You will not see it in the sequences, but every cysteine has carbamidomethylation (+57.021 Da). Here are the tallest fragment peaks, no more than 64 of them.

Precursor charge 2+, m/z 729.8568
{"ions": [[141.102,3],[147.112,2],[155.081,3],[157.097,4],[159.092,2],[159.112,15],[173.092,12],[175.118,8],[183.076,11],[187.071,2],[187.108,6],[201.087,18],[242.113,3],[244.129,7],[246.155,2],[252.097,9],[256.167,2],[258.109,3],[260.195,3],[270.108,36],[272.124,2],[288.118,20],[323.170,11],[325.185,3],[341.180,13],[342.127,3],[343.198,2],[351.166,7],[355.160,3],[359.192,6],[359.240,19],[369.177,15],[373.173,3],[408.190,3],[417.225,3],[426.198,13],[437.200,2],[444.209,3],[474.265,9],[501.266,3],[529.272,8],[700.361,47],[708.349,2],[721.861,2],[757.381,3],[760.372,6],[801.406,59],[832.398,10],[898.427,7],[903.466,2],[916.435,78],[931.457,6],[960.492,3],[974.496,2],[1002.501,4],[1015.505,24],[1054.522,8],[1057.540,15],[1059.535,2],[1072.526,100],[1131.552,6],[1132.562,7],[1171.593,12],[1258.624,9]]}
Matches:
- EASVGVDTPEDLAR	99%
PTMs: none | Chemical formula: C60H99N17O25 | Calculated monoisotopic mass: 1457.6998 Da | Backbone bonds with an ion: 11 of 13 | From protein: 3-deoxy-manno-octulosonate cytidylyltransferase (kdsB, Q6MPP1) | Location: 224-237 | Species: Bdellovibrio bacteriovorus | Observed mass: 1457.699 Da
What each peak is:
  157.097 int VG
  159.112 int SV-CO
  173.092 a2
  175.118 y1
  183.076 b2-H2O
  187.108 int SV
  201.087 b2
  244.129 int SVG
  246.155 y2
  256.167 int VGV
  270.108 b3-H2O
  272.124 int GVD
  288.118 b3
  342.127 int PED
  343.198 int SVGV
  359.240 y3
  369.177 b4-H2O
  373.173 int GVDT
  426.198 b5-H2O
  444.209 b5
  474.265 y4
  700.361 y6
  801.406 y7
  898.427 y8-H2O
  916.435 y8
  1015.505 y9
  1054.522 y10-H2O
  1072.526 y10
  1171.593 y11
  1258.624 y12
Probably co-isolated: NRIDEFGVAEPSISQQGANR, 3+, precursor 730.03. Ions: y7 760.372, b7 832.398, b8 931.457, b9 1002.501, y10 1057.540

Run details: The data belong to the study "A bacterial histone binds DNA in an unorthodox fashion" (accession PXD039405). Conditions of this sample: organism: Bdellovibrio bacteriovorus; material: cells; extract: whole cell extract; method: Q Exactive, HCD, 120 min gradient. Digestion of the proteins employed trypsin. Dissociation method: HCD.